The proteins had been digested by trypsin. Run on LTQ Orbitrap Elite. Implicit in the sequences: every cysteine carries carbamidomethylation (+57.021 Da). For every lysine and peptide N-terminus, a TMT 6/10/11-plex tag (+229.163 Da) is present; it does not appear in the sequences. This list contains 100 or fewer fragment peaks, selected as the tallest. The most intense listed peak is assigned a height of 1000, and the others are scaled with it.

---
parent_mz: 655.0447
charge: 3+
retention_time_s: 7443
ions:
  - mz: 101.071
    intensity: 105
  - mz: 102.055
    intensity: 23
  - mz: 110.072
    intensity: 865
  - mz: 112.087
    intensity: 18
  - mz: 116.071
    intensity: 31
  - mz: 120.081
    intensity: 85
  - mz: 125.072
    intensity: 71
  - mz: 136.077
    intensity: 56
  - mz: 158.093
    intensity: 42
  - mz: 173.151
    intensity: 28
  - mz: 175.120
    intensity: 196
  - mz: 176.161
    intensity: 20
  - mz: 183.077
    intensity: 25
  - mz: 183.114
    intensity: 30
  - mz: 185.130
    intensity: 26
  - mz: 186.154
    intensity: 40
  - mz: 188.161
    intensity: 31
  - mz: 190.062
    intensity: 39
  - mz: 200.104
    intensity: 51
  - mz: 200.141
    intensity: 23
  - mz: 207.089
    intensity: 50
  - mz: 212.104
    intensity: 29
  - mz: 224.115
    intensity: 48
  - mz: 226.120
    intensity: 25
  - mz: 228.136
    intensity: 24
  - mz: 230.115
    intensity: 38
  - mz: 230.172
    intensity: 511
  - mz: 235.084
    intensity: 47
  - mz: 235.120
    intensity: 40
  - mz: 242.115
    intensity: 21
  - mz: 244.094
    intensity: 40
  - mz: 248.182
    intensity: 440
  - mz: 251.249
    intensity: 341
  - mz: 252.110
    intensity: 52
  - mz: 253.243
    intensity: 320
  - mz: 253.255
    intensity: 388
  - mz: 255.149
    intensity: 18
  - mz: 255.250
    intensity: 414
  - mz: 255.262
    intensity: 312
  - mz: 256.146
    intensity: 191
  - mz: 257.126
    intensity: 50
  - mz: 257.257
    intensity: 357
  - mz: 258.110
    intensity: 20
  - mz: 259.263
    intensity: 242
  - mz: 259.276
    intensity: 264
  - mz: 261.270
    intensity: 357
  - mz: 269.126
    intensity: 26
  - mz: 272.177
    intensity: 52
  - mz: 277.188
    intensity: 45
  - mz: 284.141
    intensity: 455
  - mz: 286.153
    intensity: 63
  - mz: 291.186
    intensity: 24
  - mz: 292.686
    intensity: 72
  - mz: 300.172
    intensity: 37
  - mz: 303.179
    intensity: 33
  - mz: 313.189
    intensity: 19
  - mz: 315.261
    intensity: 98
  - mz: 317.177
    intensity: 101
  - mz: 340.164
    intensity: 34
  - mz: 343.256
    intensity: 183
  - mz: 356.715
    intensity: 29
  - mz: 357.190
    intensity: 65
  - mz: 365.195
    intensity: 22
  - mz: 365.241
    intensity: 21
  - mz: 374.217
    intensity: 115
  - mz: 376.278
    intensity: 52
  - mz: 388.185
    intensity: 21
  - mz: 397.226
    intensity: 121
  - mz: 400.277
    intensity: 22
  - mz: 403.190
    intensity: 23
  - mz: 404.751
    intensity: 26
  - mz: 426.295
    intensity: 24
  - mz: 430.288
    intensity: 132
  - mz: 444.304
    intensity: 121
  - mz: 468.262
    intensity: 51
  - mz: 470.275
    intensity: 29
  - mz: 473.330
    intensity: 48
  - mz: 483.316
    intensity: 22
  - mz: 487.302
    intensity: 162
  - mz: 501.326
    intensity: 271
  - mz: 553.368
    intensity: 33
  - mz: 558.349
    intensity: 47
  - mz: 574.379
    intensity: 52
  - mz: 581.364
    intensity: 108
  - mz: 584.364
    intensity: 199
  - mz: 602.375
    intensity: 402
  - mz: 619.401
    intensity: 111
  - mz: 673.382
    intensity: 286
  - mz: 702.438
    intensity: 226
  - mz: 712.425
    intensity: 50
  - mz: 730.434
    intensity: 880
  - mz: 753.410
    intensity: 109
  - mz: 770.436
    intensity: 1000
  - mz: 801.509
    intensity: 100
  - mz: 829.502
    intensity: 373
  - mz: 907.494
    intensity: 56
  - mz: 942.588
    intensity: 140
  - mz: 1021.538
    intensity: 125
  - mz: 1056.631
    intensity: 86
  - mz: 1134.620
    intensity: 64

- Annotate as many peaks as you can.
  y1 at 175.120 | y2 at 303.179 | y3 at 374.217 | y4 at 487.302 | y5 at 673.382 | y6 at 770.436 | y7 at 907.494 | y8 at 1021.538 | y9 at 1134.620 | b1 at 343.256 | b2 at 430.288 | b3 at 501.326 | b4 at 602.375 | b5 at 730.434 | b6 at 829.502 | b7 at 942.588 | b8 at 1056.631 | y1-17 at 158.093 | y2-17 at 286.153 | y3-17 at 357.190 | y4-17 at 470.275 | y6-17 at 753.410 | b3-18 at 483.316 | b4-18 at 584.364 | b5-18 at 712.425 | a1 at 315.261 | a3 at 473.330 | a4 at 574.379 | a5 at 702.438 | a6 at 801.509 | internal IA at 185.130 | internal AQ at 200.104 | internal QV-28 at 200.141 | internal TQ-18 at 212.104 | internal NH-28 at 224.115 | internal QV at 228.136 | internal TQ at 230.115 | internal HP at 235.120 | internal NH at 252.110 | internal PW-28 at 256.146 | internal WI-28 at 272.177 | internal PW at 284.141 | internal WI at 300.172 | internal IAQ at 313.189 | internal LNH at 365.195 | internal SATQ at 388.185 | internal PWI at 397.226 | internal PWIA at 468.262 | imm Q at 101.071 | imm H at 110.072 | imm R-17 at 112.087 | cleaved tag at 230.172

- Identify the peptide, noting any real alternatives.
  LSATQVLNHPWIAQR
Reliability: 99%

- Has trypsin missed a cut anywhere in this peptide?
  None.